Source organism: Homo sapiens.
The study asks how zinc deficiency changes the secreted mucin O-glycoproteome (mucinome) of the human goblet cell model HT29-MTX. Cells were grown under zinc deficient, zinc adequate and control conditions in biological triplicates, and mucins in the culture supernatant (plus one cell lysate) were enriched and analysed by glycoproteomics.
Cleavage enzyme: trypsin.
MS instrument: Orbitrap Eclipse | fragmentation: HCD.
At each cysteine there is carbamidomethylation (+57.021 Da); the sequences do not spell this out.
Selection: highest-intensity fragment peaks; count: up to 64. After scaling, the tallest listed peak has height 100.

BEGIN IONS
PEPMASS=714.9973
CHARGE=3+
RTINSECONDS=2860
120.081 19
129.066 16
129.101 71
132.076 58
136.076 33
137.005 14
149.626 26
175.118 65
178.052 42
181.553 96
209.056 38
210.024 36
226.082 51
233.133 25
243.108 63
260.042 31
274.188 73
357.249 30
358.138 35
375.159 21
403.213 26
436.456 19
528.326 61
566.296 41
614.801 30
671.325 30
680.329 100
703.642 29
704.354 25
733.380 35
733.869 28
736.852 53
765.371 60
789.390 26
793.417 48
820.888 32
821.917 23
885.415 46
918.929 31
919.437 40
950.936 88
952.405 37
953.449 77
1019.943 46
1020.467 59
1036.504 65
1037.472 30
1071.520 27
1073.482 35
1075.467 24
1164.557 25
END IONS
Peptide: NQDQQGPFKM[+15.9949]CLNYEVR
Estimated probability: 99%
Alternatives: -
Formula: C90H139N27O30S2; Theoretical neutral mass: 2141.9623 Da; Intensity explained: 41%; Backbone bonds with an ion: 11 of 16; Protein match: Mucin-5AC (MUC5AC, P98088); Species: Homo sapiens
Interpreted peaks:
m/z 680.329: y5+
m/z 950.936: y15++
m/z 953.449: y7+
m/z 274.188: y2+
m/z 175.118: y1+
m/z 243.108: b2+
m/z 765.371: y12++
m/z 736.852: y11++
m/z 226.082: b2-NH3+
m/z 793.417: y6+
m/z 566.296: y4+
m/z 358.138: b3+
m/z 136.076: immonium Y
m/z 820.888: y13-NH3++
m/z 614.801: y9++
m/z 120.081: immonium F